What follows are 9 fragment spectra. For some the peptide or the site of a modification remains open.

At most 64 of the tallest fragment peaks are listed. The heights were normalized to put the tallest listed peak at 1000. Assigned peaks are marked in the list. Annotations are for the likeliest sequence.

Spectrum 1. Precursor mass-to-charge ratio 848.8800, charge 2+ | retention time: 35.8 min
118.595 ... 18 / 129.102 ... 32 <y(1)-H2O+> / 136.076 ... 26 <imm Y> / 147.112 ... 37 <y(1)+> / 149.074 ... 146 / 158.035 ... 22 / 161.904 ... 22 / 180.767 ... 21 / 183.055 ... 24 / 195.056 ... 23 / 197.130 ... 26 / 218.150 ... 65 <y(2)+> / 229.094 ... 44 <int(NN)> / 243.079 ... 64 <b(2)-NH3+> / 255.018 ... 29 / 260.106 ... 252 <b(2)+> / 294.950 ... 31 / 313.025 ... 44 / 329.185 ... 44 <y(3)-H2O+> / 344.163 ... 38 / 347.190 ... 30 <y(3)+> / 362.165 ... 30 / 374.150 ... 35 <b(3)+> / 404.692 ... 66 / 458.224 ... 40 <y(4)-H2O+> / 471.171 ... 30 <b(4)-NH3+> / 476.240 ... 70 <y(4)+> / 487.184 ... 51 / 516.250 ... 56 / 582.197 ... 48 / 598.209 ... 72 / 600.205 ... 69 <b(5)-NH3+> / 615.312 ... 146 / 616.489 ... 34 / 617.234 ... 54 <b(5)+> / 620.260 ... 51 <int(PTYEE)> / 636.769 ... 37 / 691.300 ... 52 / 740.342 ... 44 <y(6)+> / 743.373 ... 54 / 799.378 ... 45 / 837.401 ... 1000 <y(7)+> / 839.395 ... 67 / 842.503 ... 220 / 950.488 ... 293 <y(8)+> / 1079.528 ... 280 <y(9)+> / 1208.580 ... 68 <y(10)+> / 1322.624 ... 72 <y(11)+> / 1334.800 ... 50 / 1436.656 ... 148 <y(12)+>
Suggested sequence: MQNNEELPTYEEAK selected as M+1, probability 90%
Molecular formula: C71H110N18O28S | Monoisotopic mass: 1694.7458 Da

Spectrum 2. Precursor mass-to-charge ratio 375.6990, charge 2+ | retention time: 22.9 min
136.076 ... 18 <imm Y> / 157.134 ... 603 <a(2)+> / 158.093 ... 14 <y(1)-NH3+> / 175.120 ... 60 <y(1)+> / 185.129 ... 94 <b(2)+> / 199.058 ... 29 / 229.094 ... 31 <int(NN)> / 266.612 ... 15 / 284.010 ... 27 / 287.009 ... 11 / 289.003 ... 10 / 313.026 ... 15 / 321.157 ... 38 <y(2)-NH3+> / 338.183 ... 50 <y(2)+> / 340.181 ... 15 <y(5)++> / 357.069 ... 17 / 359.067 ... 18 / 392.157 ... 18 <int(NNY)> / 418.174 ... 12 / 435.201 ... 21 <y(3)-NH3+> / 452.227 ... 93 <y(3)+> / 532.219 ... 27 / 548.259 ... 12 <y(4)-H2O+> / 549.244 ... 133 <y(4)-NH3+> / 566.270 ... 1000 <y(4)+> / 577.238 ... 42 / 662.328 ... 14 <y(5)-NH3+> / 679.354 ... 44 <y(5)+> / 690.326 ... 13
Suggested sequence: AINNYR, probability 99%
Molecular formula: C32H51N11O10 | Monoisotopic mass: 749.3820 Da

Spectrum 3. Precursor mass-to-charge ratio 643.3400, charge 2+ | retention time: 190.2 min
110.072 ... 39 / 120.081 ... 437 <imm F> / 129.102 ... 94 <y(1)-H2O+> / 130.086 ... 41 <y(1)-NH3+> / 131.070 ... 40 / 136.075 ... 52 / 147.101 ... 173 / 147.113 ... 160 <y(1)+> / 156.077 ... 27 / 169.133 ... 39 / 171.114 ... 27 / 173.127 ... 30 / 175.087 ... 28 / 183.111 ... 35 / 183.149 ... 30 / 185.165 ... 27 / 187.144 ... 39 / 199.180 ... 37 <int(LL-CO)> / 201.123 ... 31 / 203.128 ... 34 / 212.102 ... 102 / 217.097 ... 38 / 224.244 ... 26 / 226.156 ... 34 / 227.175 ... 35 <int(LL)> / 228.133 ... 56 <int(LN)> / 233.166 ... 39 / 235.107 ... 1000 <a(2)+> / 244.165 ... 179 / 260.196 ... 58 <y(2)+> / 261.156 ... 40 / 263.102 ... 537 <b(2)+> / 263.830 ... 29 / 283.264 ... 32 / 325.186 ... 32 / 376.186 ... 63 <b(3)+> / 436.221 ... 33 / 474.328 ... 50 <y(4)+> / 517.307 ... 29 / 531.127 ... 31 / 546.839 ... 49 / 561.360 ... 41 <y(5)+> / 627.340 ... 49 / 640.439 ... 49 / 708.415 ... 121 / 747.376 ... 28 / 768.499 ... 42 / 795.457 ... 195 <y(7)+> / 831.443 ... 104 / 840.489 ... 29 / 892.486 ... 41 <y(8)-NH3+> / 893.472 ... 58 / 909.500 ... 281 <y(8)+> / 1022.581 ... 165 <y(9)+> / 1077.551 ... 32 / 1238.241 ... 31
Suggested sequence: DFLNSFSTLLK selected as M+1, probability 90%
Molecular formula: C60H93N13O18 | Monoisotopic mass: 1283.6762 Da

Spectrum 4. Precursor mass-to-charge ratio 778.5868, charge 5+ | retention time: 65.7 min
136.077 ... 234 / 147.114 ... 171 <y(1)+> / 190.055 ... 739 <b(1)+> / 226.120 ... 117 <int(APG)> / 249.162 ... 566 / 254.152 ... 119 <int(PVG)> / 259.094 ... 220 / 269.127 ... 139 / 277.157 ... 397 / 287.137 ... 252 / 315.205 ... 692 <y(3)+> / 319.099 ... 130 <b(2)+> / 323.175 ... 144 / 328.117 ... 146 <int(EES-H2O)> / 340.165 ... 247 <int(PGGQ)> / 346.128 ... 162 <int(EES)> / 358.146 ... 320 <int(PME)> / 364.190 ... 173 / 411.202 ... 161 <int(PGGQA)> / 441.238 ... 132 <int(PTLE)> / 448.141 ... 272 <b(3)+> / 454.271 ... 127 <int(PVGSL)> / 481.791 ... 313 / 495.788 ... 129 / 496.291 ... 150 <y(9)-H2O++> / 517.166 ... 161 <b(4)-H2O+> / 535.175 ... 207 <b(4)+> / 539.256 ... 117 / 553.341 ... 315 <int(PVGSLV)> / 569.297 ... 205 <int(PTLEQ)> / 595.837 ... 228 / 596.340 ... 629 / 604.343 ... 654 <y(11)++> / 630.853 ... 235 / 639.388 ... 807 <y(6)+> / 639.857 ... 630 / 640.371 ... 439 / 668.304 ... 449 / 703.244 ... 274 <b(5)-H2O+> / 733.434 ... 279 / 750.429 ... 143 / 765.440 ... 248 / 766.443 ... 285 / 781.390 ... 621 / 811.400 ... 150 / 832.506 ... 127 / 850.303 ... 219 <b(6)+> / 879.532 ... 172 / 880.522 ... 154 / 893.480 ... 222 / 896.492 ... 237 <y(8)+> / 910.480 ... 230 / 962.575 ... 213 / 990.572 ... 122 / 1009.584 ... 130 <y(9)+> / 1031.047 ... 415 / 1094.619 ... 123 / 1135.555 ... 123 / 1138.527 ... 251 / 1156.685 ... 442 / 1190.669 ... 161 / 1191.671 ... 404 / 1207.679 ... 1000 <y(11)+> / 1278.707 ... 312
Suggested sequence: (+42.01)-M(+15.99)EESWEAAPGGQAGAELPMEPVGSLVPTLEQPQVPAK, probability 90%
Molecular formula: C170H266N42O58S2 | Monoisotopic mass: 3887.8598 Da

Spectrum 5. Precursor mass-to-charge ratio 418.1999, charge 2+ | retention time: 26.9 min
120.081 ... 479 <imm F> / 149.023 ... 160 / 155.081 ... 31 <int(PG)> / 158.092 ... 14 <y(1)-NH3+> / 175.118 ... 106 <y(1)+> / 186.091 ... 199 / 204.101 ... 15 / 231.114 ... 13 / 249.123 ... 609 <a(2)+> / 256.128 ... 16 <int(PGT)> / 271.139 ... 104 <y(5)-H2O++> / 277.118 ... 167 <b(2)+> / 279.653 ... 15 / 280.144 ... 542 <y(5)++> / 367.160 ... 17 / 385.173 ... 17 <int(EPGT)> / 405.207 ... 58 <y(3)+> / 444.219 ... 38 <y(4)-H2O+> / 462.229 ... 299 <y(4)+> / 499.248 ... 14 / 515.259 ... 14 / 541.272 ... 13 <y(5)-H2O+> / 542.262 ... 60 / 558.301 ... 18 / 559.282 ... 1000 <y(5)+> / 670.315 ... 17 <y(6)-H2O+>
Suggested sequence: FEPGTQ(+0.98)R, probability 99%
Molecular formula: C36H54N10O13 | Monoisotopic mass: 834.3872 Da

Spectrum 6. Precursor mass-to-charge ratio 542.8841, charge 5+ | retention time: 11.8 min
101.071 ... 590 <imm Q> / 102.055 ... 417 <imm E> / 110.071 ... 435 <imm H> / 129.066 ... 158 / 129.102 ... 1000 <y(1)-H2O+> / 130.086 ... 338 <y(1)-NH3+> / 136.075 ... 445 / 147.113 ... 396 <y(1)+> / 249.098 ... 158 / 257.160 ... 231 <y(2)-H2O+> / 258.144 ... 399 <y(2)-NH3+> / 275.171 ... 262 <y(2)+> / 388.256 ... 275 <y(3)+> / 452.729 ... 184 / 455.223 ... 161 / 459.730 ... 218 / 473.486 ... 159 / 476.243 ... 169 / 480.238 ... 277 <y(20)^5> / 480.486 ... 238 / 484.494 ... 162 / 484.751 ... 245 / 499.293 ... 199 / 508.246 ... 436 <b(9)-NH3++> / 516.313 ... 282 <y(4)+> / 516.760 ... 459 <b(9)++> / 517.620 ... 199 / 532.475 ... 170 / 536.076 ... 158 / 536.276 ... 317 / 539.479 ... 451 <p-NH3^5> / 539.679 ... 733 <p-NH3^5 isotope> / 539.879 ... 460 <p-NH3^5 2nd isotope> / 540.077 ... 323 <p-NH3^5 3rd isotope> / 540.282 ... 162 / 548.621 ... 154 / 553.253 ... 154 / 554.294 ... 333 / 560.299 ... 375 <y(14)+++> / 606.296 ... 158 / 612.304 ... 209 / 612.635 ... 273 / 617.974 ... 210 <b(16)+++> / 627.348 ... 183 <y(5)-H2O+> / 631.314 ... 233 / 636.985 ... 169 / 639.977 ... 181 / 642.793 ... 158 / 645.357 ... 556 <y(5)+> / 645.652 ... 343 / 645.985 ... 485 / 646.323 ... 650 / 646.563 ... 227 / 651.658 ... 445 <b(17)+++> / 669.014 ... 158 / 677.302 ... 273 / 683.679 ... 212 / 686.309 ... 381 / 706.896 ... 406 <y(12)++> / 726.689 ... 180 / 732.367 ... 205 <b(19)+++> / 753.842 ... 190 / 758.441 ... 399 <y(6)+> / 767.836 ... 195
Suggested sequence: KGKQTM(+15.99)QVDEHARPQTTLEQLQK, probability 90%
Molecular formula: C113H192N36O39S | Monoisotopic mass: 2709.3868 Da

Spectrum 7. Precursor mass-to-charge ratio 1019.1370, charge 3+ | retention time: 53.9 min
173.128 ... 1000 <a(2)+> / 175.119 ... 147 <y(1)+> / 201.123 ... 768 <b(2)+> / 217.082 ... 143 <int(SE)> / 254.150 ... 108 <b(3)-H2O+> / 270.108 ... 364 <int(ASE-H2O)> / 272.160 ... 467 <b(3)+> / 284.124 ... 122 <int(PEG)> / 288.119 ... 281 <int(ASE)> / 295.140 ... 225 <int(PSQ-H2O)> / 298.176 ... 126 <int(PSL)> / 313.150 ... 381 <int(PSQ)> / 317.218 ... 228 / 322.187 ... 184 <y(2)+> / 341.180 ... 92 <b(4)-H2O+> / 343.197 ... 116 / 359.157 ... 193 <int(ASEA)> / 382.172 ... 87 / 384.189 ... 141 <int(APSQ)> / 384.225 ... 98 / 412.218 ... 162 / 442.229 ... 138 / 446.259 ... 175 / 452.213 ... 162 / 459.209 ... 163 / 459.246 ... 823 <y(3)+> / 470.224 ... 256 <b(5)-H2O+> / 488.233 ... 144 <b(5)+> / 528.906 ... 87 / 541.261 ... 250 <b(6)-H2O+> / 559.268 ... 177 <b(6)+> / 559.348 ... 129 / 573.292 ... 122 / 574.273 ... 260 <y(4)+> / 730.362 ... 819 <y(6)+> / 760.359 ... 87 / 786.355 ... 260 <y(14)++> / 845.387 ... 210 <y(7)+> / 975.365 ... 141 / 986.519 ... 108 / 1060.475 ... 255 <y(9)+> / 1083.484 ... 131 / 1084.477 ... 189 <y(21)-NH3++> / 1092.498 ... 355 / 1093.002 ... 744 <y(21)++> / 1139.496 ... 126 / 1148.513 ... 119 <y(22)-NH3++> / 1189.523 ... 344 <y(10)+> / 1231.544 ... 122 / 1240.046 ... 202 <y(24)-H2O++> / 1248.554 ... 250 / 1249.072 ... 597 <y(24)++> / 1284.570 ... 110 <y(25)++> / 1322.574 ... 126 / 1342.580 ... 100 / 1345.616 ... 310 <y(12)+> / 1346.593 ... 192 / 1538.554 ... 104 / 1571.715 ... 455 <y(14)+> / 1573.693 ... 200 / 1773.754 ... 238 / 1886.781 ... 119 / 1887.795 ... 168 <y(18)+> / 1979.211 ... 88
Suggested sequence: SLASEAPSQPSLN(+0.98)GGSPEGVESQDGVDHFR, probability 55% or SLASEAPSQPSLNGGSPEGVESQDGVDHFR selected as M+1, probability 35% or SLASEAPSQ(+0.98)PSLNGGSPEGVESQDGVDHFR, probability 5%

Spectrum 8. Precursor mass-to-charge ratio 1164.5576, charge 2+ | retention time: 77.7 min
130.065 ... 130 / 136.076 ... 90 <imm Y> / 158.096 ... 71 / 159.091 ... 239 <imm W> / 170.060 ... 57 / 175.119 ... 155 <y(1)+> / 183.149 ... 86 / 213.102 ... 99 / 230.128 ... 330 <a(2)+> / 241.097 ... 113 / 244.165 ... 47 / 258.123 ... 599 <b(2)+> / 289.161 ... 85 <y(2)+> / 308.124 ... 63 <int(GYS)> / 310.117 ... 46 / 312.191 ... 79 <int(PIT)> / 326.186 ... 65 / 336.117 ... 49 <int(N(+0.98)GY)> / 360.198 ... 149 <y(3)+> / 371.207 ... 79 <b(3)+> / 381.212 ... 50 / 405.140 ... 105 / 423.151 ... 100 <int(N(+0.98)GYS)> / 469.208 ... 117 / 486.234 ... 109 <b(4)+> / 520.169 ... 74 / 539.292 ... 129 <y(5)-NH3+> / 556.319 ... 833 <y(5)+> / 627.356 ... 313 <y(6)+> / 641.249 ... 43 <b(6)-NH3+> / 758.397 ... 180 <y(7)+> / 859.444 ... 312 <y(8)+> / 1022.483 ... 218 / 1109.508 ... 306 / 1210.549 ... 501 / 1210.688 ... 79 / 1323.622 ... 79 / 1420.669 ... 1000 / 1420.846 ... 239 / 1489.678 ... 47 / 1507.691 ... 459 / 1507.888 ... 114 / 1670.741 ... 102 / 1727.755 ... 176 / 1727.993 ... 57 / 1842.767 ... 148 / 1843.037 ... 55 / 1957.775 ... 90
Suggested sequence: WALDN(+0.98)GYSPITSYTMAPVANR, probability 95%
Molecular formula: C104H154N26O33S | Monoisotopic mass: 2327.0892 Da

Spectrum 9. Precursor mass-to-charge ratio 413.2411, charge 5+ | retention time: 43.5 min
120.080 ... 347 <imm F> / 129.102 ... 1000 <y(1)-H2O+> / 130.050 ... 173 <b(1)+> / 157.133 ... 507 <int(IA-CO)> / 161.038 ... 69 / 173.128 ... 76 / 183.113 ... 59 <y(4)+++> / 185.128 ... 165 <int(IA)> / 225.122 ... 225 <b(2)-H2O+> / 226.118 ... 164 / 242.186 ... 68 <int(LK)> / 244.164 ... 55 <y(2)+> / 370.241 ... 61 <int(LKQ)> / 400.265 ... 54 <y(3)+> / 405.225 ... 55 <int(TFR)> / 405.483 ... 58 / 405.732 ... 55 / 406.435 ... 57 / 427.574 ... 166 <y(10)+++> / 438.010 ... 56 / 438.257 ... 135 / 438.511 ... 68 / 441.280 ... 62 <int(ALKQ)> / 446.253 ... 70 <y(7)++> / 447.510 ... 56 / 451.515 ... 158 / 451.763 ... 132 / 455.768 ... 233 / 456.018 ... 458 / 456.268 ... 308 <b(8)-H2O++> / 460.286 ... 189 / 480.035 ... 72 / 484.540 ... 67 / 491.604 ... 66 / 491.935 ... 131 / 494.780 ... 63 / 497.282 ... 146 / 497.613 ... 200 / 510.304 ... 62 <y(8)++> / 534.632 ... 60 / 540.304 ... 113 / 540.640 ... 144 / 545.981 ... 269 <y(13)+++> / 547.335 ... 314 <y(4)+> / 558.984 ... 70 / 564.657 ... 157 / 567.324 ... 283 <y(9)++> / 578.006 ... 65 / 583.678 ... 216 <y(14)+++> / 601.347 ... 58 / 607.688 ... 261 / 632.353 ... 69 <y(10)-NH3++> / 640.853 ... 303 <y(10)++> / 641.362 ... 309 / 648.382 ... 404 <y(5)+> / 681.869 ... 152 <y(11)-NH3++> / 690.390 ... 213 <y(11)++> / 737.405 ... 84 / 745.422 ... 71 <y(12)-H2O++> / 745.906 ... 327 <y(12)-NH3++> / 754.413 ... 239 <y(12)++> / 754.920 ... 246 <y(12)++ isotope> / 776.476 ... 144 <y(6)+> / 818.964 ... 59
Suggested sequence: (+42.01)-SIALKQVFNKDKTFRPK, probability 99%
Molecular formula: C95H156N26O25 | Monoisotopic mass: 2061.1735 Da

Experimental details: Taxon: Homo sapiens. Digestion was done with trypsin. The peptide ions were fragmented by HCD.